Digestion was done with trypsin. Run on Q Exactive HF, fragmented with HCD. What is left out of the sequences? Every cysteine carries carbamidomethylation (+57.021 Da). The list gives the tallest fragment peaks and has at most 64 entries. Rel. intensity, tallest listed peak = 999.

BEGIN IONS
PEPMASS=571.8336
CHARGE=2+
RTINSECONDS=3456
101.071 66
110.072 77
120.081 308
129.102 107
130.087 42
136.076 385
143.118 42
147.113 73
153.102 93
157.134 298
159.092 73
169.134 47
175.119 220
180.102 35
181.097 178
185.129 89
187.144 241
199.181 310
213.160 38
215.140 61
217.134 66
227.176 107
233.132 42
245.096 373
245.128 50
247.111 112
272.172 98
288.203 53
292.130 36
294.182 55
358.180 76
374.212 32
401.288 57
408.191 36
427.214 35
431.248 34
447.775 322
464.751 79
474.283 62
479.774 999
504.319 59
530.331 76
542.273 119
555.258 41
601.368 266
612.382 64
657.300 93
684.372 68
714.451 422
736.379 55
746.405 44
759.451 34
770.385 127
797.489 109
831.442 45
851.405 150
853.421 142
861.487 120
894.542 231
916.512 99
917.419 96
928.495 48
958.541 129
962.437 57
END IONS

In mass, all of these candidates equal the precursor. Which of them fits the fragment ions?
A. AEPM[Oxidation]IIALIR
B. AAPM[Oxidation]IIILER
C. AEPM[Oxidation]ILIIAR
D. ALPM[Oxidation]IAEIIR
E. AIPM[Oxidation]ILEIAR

Result: D, ALPM[Oxidation]IAEIIR. The counts of b and y ions that match are 3 for A, 2 for B, 1 for C, 11 for D and 8 for E.

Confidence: 0.99
Fragment assignments: y1 at 175.119; y2 at 288.203; y3 at 401.288; y4 at 530.331; y5 at 601.368; y6 at 714.451; y7 at 861.487; y7^2 at 431.248; y8 at 958.541; y8^2 at 479.774; b2 at 185.129; y7-64 at 797.489; y8-64 at 894.542; y8-64^2 at 447.775; a2 at 157.134; int(LPM[Oxidation]) at 358.180
Likely interfering peptide: LLM[Oxidation]LDYGFR, 2+, precursor 572.30. Ions: b2 at 227.176; b3 at 374.212; y4 at 542.273; y5 at 657.300; y6 at 770.385; y7 at 917.419